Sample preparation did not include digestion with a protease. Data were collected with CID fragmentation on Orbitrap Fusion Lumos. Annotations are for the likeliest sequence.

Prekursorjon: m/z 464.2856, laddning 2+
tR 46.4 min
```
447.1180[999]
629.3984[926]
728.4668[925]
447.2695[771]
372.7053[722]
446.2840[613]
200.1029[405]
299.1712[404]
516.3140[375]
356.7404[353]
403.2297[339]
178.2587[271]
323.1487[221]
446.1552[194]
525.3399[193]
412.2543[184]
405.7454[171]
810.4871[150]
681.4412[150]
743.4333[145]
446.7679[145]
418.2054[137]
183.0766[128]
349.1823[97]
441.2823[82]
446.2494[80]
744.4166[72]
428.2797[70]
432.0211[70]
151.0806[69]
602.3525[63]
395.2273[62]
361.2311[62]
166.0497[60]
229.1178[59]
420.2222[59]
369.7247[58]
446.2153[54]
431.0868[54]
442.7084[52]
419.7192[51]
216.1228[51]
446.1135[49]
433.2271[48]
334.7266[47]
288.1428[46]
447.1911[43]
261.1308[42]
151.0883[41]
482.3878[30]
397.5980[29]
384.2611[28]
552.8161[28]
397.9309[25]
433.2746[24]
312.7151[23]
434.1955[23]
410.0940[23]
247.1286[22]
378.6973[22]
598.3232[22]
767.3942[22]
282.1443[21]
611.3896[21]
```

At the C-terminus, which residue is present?
Valine, V.

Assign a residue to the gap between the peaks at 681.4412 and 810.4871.
With a residue mass of 129.0426, glutamate (E) matches the gap of 129.0459.

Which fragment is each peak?
y5 629.40
y6 728.47
b2 200.10
b3 299.17
y4 516.31
y3 403.23
b5 525.34
b4 412.25
b7^2 405.75
b7 810.49
b6 681.44
b2-NH3 183.08
b4-NH3 395.23
y2-H2O 229.12
a4 384.26
y2 247.13
b3-NH3 282.14
y5-H2O 611.39

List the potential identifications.
AQVLIREV (99%)

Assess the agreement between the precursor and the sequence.
A theoretical m/z of 464.2847 puts the error at +1.9 ppm.

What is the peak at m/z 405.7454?
The ion b7^2 accounts for m/z 405.7454: the first 7 residues (AQVLIRE), charge 2+.